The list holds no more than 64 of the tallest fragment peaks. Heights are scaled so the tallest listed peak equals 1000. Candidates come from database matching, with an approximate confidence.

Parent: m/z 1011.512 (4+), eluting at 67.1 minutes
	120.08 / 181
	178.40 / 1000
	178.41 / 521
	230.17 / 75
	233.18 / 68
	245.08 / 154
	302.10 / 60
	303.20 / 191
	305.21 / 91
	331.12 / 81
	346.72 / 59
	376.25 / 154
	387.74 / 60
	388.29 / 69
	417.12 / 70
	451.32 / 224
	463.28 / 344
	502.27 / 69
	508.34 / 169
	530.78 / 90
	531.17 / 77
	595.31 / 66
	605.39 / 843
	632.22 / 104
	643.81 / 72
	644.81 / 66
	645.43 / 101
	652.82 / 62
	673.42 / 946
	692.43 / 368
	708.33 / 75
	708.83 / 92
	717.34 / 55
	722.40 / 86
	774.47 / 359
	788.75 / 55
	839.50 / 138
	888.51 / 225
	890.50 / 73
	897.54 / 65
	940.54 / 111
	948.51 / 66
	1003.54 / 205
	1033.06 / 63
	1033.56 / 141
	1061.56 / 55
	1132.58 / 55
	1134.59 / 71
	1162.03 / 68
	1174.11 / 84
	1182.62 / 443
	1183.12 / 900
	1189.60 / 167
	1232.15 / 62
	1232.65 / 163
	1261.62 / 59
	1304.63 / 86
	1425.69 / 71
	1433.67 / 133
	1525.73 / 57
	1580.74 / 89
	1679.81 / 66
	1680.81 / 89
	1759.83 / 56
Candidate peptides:
1) [TMTpro]-ASPITNDGEDEFVPSDGLDK[TMTpro]DEYTFSPGK[TMTpro] 0.99
PTMs: a TMTpro tag on the N-terminus, a TMTpro tag on K20 and a TMTpro tag on K29 | Monoisotopic mass: 4042.0153 Da | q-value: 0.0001
What each peak is:
120.08,immonium F
245.08,int(ED)
302.10,int(DGE)
303.20,y3²⁺
305.21,intact tag
331.12,int(TND)
346.72,y4²⁺
376.25,b1
417.12,int(DGED)
451.32,y1
463.28,b2
508.34,y2
605.39,y3
645.43,a4
673.42,b4
692.43,y4
774.47,b5
788.75,y16³⁺
839.50,y5
888.51,b6
890.50,y10²⁺
940.54,y6
1003.54,b7
1033.06,y13²⁺
1033.56,y13²⁺ 13C
1174.11,y16-NH3²⁺
1182.62,y16²⁺
1183.12,y16²⁺ 13C
1189.60,b9
1232.15,y17²⁺
1232.65,y8
1304.63,b10
1433.67,b11
1580.74,b12
1679.81,b13
1680.81,b13 13C
1759.83,b14-NH3

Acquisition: This one is from Homo sapiens. Proteins were subjected to digestion with trypsin. Fragment spectra were generated by HCD and measured on Orbitrap Fusion Lumos.